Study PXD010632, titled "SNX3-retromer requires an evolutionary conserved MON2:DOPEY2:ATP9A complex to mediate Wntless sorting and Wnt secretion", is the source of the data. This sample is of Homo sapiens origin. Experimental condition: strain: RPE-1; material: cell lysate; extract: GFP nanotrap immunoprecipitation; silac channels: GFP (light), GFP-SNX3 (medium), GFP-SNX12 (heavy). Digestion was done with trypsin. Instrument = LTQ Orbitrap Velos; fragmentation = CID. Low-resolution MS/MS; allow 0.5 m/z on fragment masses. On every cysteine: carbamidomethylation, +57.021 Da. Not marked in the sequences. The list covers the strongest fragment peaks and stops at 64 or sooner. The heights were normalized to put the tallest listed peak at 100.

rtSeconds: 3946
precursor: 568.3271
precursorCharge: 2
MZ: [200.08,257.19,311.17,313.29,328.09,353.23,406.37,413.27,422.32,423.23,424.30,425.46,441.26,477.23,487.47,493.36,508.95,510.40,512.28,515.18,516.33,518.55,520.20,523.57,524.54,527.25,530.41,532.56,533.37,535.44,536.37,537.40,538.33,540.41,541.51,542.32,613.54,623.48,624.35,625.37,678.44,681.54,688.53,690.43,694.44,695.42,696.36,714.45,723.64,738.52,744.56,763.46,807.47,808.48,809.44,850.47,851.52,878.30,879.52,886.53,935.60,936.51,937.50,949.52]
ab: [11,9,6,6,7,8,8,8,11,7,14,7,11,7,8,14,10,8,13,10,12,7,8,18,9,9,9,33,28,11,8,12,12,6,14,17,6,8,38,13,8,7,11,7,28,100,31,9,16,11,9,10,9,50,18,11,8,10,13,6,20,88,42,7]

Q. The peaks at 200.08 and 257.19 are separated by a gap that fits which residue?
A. gap=57.11; residue=glycine (G); residue mass=57.02

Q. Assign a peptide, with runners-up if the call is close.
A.
1) AQGAIAMASIAK[Label:2H(4)] (0.99)

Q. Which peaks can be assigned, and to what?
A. 200.08 [b2] | 257.19 [b3] | 311.17 [b4-NH3] | 328.09 [b4] | 413.27 [a5] | 422.32 [y4] | 424.30 [b5-NH3] | 441.26 [b5] | 493.36 [y5] | 512.28 [b6] | 624.35 [y6] | 625.37 [y6 iso1] | 678.44 [y7-NH3] | 695.42 [y7] | 696.36 [y7 iso1] | 714.45 [b8] | 808.48 [y8] | 809.44 [y8 iso1] | 879.52 [y9] | 886.53 [a10] | 936.51 [y10] | 937.50 [y10 iso1]

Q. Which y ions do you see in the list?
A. y4, y5, y6, y7, y8, y9 and y10.

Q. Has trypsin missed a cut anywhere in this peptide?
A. There are none.